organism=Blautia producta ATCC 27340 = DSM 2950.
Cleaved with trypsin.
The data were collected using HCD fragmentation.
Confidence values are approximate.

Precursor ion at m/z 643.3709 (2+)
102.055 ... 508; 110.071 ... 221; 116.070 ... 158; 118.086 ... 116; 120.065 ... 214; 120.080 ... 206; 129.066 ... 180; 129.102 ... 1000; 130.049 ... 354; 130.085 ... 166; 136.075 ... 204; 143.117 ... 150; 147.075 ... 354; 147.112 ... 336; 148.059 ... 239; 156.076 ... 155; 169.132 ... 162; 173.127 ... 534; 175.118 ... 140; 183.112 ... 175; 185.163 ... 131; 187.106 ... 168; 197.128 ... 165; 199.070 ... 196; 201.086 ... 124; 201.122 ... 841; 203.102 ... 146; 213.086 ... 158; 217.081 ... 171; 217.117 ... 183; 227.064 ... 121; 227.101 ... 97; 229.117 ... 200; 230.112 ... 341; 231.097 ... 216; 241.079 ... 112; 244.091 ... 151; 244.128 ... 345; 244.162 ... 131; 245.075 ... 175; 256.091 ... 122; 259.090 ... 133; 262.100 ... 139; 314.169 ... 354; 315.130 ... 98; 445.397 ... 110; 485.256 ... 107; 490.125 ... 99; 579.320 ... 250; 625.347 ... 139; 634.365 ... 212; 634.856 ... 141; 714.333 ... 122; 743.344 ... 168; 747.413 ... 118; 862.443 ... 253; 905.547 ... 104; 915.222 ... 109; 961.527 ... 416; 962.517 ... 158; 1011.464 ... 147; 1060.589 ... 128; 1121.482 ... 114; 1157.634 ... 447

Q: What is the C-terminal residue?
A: Lysine [K].

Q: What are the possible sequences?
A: KPVVDEIASSIK
Probability correct: 99%

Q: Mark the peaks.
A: 147.112 y1; 747.413 y7; 862.443 y8; 961.527 y9; 1060.589 y10; 1157.634 y11; 579.320 y11^2; 129.102 y1-H2O; 130.085 y1-NH3; 634.365 precursor-H2O^2; 634.856 precursor-NH3^2; 102.055 imm(E)

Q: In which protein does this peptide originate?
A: Large ribosomal subunit protein uL10 (rplJ, A0ABX6J9X1), residues 8 to 19.

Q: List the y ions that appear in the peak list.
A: y1, y7, y8, y9, y10 and y11.

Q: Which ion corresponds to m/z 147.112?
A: Peak at m/z 147.112, assigned y1: the last residue (K), charge 1+.